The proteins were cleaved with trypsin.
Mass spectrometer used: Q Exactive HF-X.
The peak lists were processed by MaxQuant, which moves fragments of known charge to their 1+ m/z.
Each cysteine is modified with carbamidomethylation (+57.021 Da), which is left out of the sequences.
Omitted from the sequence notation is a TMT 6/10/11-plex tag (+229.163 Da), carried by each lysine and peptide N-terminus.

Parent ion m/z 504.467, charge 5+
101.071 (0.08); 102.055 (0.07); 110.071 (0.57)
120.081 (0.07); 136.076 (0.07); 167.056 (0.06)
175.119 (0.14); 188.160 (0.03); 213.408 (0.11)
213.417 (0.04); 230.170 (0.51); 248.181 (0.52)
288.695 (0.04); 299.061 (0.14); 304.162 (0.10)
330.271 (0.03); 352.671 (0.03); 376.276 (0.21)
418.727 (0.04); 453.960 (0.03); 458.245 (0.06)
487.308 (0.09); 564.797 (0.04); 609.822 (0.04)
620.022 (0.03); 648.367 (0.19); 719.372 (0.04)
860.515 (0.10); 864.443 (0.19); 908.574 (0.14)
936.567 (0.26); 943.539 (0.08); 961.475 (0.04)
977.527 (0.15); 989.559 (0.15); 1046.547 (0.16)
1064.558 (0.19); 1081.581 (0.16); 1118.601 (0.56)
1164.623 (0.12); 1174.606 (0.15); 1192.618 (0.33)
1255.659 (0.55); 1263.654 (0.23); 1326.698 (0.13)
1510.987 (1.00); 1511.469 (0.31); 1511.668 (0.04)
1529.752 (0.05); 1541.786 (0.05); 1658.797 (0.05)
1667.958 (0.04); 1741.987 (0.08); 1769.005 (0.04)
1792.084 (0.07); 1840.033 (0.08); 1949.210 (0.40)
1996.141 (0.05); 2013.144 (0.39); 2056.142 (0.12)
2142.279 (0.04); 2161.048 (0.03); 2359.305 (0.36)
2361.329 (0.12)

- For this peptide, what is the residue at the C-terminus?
  K, lysine.

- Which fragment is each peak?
  110.071 is imm(H), 1118.601 is y7+, 1255.659 is y8+, 230.170 is tag ion, 1192.618 is b8+, 1263.654 is b9+, 376.276 is y1+, 648.367 is b3+, 864.443 is b5+, 1064.558 is b7+, 1046.547 is b7-H2O+, 977.527 is b6+, 989.559 is y6+, 1174.606 is b8-H2O+, 1326.698 is y9+, 1164.623 is a8+, 860.515 is y5+, 487.308 is y2-H2O+, 101.071 is imm(Q), 102.055 is imm(E), 120.081 is imm(F), 1529.752 is b11+, 1658.797 is b12+, 1541.786 is y11+, 719.372 is y10-NH3++

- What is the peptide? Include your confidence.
  RFDSELSQAHEEAQREK
Match probability: 0.99

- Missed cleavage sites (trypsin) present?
  Count: 2. Location: after R1 and R15.